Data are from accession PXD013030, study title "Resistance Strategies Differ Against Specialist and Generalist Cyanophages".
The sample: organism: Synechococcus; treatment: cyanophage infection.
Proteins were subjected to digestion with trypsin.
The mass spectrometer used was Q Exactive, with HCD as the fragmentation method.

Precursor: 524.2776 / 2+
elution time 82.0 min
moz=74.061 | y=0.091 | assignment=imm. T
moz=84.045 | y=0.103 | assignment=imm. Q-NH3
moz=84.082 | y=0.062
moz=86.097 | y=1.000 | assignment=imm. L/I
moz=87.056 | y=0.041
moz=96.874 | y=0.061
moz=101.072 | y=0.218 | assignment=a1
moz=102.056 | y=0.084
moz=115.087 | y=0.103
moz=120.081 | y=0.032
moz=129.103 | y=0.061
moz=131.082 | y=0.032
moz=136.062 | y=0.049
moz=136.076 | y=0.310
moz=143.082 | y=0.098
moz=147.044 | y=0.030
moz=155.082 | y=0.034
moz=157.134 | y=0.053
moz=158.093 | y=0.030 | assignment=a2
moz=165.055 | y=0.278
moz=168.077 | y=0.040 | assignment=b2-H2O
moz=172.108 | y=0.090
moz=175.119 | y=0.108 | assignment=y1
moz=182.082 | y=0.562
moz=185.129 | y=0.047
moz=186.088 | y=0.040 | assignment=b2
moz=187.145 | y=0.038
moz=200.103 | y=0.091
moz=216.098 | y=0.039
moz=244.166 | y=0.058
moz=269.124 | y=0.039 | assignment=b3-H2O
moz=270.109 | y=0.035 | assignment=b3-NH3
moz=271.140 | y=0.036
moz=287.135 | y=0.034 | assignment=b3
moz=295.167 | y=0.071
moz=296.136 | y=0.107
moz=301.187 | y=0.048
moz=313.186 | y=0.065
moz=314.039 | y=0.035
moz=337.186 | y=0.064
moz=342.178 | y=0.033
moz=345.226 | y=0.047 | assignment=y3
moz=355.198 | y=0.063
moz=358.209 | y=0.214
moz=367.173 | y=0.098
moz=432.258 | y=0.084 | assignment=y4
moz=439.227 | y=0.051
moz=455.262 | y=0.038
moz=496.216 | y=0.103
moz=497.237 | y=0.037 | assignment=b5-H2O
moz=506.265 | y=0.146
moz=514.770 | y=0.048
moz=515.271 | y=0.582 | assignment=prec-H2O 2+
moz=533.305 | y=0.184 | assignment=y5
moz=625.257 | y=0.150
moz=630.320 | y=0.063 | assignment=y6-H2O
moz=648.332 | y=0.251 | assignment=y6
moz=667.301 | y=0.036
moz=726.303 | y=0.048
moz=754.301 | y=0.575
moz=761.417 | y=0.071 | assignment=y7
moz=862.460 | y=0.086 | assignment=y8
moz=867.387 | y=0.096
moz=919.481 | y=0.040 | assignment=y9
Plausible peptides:
1) QGTLDTSGLR: 99%
Modified residues: none; Elemental formula: C42H74N14O17; Calculated mass: 1046.5356 Da; Explained intensity: 42%; Bonds covered: 8 of 9; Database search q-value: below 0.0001